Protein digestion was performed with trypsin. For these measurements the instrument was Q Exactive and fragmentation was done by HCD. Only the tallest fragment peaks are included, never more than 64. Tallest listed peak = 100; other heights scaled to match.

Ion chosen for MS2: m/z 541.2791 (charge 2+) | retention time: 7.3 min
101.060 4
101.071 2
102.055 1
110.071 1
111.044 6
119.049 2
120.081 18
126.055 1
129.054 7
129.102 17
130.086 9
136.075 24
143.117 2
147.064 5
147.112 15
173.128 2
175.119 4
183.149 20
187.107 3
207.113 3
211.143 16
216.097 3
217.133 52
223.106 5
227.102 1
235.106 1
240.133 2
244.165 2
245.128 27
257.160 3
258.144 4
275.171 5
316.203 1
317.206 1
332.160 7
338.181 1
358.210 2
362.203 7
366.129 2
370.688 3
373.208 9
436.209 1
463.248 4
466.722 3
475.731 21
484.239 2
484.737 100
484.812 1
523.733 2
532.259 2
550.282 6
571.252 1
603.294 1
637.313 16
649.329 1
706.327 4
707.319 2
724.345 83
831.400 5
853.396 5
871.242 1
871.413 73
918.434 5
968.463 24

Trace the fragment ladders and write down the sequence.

Converting the precursor at m/z 541.2791 (2+) to neutral mass gives 1080.544 Da.

y series | from C-terminus | start H2O + H+ (19.018):
y1 147.112: +128.094 = K
y2 275.171: +128.059 = Q
y3 362.203: +87.032 = S
y4 463.248: +101.045 = T
y5 550.282: +87.034 = S
y6 637.313: +87.031 = S
y7 724.345: +87.032 = S
y8 871.413: +147.068 = F
y9 968.463: +97.050 = P
Beyond the last y ion, up to the whole peptide (MH+): 113.09 = L/I

The b series is read from the N-terminus and starts from a proton (1.007):
b2 211.143: +210.136 = maybe L/I + P; order not shown
b3 358.210: +147.067 = F

Match: IPFSSSTSQK, calculated mass 1080.545 Da. Caveat: nothing in these steps tells L from I.

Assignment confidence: 99%
Peaks accounted for:
101.07: immonium Q
120.08: immonium F
129.10: y1-H2O
130.09: y1-NH3
147.11: y1
183.15: a2
207.11: int FS-CO
211.14: b2
216.10: int SQ
217.13: int PF-CO
235.11: int FS
245.13: int PF
257.16: y2-H2O
258.14: y2-NH3
275.17: y2
332.16: int PFS
358.21: b3
362.20: y3
436.21: y8++
463.25: y4
475.73: y9-H2O++
484.74: y9++
550.28: y5
637.31: y6
706.33: y7-H2O
707.32: y7-NH3
724.35: y7
853.40: y8-H2O
871.41: y8
968.46: y9